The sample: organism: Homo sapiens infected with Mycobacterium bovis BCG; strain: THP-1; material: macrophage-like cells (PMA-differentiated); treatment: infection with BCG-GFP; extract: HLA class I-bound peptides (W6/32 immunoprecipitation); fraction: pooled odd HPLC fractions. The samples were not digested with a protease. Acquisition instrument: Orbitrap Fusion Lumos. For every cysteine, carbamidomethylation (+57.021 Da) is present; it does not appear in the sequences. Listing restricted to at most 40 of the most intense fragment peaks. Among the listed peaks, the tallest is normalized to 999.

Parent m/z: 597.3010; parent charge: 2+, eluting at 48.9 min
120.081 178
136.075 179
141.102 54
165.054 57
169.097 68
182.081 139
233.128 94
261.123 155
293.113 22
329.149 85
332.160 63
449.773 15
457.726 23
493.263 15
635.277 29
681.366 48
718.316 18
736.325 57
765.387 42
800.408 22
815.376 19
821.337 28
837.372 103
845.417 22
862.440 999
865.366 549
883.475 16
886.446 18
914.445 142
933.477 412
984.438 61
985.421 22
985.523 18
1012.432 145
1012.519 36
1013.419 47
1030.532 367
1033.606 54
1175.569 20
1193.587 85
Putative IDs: {"YPAPGRLQEY": "almost certain, 99%"}
Molecular formula: C55H80N14O16; Calculated monoisotopic mass: 1192.5877 Da; Intensity explained: 62%; Bonds covered: 6 of 9; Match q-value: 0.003
Ions assigned:
120.081 178 ?
136.075 179 Y immonium
141.102 54 internal-PA-CO
165.054 57 ?
169.097 68 internal-PA
182.081 139 y1
233.128 94 a2
261.123 155 b2
293.113 22 y2-H2O
329.149 85 ?
332.160 63 b3
449.773 15 ?
457.726 23 ?
493.263 15 ?
635.277 29 ?
681.366 48 internal-PGRLQE
718.316 18 ?
736.325 57 ?
765.387 42 y6
800.408 22 ?
815.376 19 ?
821.337 28 ?
837.372 103 ?
845.417 22 y7-NH3
862.440 999 y7
865.366 549 ?
883.475 16 b8
886.446 18 ?
914.445 142 ?
933.477 412 y8
984.438 61 ?
985.421 22 ?
985.523 18 ?
1012.432 145 ?
1012.519 36 b9
1013.419 47 ?
1030.532 367 y9
1033.606 54 ?
1175.569 20 ?
1193.587 85 precursor
Further peaks fit a co-eluting peptide: YARDETEFY (2+), giving 329.149 y2, 635.277 b5, 736.325 b6, 865.366 b7, 1012.432 b8